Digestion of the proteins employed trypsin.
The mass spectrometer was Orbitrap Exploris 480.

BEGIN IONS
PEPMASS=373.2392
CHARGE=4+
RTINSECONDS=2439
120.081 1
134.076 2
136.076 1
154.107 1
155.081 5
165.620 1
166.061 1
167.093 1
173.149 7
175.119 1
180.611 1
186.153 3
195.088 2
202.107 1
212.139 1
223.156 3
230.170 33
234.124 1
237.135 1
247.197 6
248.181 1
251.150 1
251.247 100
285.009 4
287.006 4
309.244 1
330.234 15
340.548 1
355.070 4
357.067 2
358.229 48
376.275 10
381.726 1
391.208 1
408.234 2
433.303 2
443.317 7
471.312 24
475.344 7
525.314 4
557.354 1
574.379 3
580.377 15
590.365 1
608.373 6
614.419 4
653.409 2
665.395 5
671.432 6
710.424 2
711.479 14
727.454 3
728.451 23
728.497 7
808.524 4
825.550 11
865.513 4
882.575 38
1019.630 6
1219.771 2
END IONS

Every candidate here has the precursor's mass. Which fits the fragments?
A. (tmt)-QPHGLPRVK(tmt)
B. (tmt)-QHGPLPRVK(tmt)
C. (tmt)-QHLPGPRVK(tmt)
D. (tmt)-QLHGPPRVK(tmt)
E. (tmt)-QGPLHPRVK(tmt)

Answer: D

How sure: very high, 99%
Ions assigned: internal-GP (155.08), internal-HG-CO (167.09), internal-HG (195.09), internal-LH-CO (223.16), tag ion (230.17), internal-LH (251.15), a1 (330.23), y7³⁺ (340.55), b1 (358.23), y1 (376.28), b5²⁺ (381.73), internal-GPPR (408.23), a2 (443.32), b2 (471.31), y2 (475.34), a3 (580.38), b3-H2O (590.37), b3 (608.37), y3-NH3 (614.42), b4 (665.40), y4 (728.50), y5-NH3 (808.52), y5 (825.55), y6 (882.58), y7 (1019.63)